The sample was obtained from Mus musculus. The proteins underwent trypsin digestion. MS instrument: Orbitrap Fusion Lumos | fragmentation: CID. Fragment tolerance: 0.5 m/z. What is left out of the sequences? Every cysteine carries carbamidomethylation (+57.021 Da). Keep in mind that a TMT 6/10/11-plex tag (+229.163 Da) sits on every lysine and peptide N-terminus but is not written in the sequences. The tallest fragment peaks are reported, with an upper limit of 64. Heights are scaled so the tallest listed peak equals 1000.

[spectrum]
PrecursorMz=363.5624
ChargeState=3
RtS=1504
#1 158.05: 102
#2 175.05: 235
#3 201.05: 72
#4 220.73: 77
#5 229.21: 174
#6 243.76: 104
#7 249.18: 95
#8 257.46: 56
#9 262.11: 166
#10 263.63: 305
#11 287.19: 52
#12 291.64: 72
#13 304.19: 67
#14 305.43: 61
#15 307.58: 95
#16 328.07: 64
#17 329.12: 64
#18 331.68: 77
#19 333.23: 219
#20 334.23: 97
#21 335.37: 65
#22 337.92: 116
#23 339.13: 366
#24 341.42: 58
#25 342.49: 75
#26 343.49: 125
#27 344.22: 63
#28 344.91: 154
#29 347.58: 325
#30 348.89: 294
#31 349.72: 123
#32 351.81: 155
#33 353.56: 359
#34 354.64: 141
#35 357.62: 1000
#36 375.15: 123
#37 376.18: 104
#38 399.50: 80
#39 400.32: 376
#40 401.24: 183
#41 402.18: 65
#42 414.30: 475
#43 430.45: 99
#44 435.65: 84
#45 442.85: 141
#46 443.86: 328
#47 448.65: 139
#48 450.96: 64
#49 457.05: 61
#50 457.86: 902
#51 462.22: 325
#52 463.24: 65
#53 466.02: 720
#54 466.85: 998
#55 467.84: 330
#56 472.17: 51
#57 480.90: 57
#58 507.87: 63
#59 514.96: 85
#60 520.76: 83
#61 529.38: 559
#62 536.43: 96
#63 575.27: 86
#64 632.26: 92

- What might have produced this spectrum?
  IGLARSSR
Reliability: probable, 90%

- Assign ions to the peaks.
  - 158.05: y1-NH3
- 175.05: y1
- 262.11: y2
- 357.62: precursor-H2O^3
- 400.32: b2
- 414.30: b6^2
- 457.86: b7^2

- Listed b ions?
  b2, b6 and b7.